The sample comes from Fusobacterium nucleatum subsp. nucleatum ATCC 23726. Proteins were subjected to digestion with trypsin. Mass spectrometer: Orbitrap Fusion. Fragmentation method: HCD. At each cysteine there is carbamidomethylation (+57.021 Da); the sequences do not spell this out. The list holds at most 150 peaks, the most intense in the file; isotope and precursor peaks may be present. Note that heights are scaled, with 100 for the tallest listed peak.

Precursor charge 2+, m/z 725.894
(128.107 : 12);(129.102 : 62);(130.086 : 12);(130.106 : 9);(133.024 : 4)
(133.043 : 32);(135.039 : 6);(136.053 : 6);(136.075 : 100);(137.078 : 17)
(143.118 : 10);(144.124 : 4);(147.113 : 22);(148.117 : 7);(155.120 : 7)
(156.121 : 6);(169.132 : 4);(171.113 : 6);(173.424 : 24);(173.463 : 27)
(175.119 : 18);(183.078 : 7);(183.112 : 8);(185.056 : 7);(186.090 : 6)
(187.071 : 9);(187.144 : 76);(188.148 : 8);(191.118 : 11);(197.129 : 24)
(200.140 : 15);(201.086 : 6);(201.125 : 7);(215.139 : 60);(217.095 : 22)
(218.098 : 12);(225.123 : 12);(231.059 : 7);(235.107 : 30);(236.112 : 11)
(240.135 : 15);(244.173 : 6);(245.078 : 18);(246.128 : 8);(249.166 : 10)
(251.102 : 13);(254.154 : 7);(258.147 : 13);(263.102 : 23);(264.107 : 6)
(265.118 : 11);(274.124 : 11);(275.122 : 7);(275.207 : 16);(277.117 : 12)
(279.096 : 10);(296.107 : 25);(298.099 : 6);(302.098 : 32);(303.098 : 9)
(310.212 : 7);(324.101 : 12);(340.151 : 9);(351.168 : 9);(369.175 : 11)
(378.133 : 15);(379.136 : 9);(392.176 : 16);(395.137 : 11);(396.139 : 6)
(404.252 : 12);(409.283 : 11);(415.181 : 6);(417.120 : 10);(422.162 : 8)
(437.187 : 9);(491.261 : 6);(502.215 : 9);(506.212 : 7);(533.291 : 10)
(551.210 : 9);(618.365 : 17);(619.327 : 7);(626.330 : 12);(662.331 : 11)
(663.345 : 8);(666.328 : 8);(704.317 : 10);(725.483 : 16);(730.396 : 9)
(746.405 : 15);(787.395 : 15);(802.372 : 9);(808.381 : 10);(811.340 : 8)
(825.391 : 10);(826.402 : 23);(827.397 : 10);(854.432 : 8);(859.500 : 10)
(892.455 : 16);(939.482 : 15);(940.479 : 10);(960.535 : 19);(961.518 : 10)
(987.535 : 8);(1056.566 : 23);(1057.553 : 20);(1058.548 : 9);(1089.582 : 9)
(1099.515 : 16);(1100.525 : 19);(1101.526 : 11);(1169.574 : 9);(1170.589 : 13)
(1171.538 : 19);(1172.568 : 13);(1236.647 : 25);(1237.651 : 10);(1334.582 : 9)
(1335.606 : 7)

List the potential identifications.
TIFETIDNIKEK (firm)

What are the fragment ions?
y1-H2O	129.102
y1-NH3	130.086
y1-H2O iso1	130.106
y1	147.113
y1 iso1	148.117
a2	187.144
a2 iso1	188.148
b2-H2O	197.129
b2	215.139
y2-H2O	258.147
y3	404.252
y6	746.405
y7	859.500
y8	960.535
y9	1089.582
y10	1236.647
y10 iso1	1237.651

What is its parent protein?
Diguanylate phosphodiesterase (HMPREF0397_1836, D5RF50), residues 75 to 86.

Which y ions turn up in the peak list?
y1, y3, y6, y7, y8, y9 and y10.

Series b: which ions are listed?
b2.